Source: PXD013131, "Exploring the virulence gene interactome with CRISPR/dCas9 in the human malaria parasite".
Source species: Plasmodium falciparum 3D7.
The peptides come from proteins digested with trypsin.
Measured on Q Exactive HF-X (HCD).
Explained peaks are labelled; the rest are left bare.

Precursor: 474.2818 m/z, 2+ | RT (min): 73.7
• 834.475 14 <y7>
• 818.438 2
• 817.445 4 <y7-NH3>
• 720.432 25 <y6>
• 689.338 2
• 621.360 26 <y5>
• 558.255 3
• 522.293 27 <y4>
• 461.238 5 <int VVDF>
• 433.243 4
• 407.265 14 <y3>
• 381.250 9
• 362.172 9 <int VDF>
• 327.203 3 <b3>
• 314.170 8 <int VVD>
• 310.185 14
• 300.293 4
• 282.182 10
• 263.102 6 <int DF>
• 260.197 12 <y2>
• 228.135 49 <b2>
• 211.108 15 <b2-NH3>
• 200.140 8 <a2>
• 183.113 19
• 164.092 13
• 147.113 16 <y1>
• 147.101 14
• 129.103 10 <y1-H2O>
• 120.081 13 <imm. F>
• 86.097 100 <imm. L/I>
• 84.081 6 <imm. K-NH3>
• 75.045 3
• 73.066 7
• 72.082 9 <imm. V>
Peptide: LNVVDFLK [0.99]
Mods: none
Elemental formula: C45H74N10O12
Monoisotopic mass: 946.5488 Da
Share of listed intensity explained: 78%
Residues whose order the peaks leave open: none